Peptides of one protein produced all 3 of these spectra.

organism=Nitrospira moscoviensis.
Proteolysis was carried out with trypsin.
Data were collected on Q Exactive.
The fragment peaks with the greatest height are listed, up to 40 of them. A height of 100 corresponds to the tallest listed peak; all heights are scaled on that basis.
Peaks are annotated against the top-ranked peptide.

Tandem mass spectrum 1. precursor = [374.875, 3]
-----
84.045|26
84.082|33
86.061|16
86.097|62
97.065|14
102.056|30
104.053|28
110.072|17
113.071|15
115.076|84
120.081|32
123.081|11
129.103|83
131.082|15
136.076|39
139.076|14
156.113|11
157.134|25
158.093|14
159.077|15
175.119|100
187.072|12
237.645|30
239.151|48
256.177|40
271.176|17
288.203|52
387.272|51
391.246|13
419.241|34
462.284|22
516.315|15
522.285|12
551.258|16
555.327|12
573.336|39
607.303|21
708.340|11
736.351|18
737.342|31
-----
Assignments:
m/z 175.119: y1 +R
m/z 288.203: y2 +L
m/z 387.272: y3 +V
m/z 516.315: y4 +E
m/z 573.336: y5 +G
m/z 256.177: b2 +VR
m/z 419.241: b3 +Y
m/z 607.303: b5 +MG
m/z 736.351: b6 +E
m/z 158.093: y1-NH3
m/z 271.176: y2-NH3
m/z 555.327: y5-H2O
m/z 239.151: b2-NH3
m/z 391.246: a3
m/z 159.077: int. GE-CO
m/z 187.072: int. GE
m/z 84.045: immonium E-H2O
m/z 86.097: immonium L/I
m/z 102.056: immonium E
m/z 104.053: immonium M
m/z 136.076: immonium Y
Candidate sequences:
1. VRYMGEVLR: very high

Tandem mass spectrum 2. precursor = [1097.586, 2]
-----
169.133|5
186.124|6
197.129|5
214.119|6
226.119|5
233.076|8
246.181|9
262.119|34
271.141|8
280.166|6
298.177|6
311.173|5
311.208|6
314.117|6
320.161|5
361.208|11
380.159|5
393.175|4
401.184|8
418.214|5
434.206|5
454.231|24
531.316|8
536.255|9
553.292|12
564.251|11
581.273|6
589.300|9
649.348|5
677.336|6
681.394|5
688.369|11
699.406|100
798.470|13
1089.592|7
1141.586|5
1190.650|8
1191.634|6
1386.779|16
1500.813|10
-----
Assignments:
m/z 246.181: y2 +VK
m/z 361.208: y3 +D
m/z 531.316: y5 +GI
m/z 699.406: y7 +PA
m/z 798.470: y8 +V
m/z 1089.592: y10 +YQ
m/z 1190.650: y11 +T
m/z 1386.779: y13 +PV
m/z 1500.813: y14 +N
m/z 262.119: b2 +FN
m/z 418.214: b4 +VG
m/z 581.273: b5 +Y
m/z 681.394: y7-H2O
m/z 401.184: b4-NH3
m/z 564.251: b5-NH3
m/z 677.336: b6-NH3
m/z 169.133: int. PV-CO
m/z 186.124: int. NV-CO
m/z 197.129: int. PV
m/z 214.119: int. NV
m/z 226.119: int. PAG
m/z 271.141: int. NVG
m/z 280.166: int. PVT-H2O
m/z 298.177: int. PVT
m/z 311.173: int. NPV
m/z 320.161: int. VGY
m/z 393.175: int. TYQ
m/z 434.206: int. NVGY
m/z 454.231: int. PAGID
m/z 589.300: int. PVTYQ
m/z 688.369: int. PVTYQV
Candidate sequences:
1. FNVGYINPVTYQVPAGIDVK: very high

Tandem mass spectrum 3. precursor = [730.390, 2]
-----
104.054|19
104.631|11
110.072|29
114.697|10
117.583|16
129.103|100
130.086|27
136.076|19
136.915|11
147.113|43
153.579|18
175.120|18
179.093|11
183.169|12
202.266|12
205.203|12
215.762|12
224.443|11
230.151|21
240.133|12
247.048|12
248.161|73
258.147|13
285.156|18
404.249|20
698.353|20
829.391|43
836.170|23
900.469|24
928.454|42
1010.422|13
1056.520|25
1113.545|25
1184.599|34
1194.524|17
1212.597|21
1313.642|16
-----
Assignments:
m/z 147.113: y1 +K
m/z 248.161: y2 +T
m/z 404.249: y4 +GV
m/z 698.353: b6
m/z 829.391: b7 +M
m/z 928.454: b8 +V
m/z 1056.520: b9 +Q
m/z 1113.545: b10 +G
m/z 1212.597: b11 +V
m/z 1313.642: b12 +T
m/z 129.103: y1-H2O
m/z 130.086: y1-NH3
m/z 230.151: y2-H2O
m/z 900.469: a8
m/z 285.156: int. VQG
m/z 104.054: immonium M
Candidate sequences:
1. RAELNNMVQGVTK: very high

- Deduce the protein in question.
  Large ribosomal subunit protein uL6 (rplF, A0A0K2G9V7).

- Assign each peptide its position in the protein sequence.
  RAELNNMVQGVTK (69-81), FNVGYINPVTYQVPAGIDVK (105-124), VRYMGEVLR (162-170).

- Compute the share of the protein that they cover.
  Covered residues: 42/178 (24%).